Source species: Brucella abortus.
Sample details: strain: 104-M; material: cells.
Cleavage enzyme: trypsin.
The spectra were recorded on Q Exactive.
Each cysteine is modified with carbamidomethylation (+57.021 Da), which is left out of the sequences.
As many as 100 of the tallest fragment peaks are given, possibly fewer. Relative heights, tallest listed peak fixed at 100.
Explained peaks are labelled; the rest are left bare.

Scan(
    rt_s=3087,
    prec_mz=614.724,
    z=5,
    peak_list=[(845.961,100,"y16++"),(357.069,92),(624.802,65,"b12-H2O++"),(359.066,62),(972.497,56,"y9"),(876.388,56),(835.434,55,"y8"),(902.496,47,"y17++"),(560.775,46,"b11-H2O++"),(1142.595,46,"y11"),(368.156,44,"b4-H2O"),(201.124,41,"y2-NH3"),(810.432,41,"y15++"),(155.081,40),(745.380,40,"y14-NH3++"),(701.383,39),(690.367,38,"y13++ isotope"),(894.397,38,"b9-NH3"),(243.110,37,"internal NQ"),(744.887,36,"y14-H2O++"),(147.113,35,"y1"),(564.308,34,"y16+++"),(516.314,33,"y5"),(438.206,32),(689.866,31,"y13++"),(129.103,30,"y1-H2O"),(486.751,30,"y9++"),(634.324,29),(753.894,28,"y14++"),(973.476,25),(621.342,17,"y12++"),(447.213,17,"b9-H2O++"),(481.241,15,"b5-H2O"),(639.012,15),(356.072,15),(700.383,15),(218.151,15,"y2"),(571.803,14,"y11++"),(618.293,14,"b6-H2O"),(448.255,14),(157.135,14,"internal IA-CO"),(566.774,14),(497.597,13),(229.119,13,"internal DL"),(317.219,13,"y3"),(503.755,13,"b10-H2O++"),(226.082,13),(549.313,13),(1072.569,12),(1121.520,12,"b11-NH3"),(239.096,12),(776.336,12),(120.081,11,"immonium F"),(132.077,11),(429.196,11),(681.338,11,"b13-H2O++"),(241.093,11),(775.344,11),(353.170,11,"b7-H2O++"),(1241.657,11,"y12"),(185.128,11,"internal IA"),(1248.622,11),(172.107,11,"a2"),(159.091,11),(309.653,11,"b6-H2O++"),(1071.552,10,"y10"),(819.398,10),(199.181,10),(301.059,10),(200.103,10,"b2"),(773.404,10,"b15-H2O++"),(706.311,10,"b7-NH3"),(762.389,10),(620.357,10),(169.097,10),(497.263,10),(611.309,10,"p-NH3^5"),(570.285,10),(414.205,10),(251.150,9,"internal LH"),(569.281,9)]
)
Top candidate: QAADLHSSTINQIAIQHVAVHGFDAQVAK
Estimated confidence: confident, 99%
Chemical formula: C134H213N41O42 | Theoretical neutral mass: 3068.5792 Da | Intensity explained: 64% | Backbone bonds with an ion: 15 of 28 | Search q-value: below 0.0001 | Order not fixed by the main ion series: Q1-A2, A3-Q12, G22-D24, A25-Q26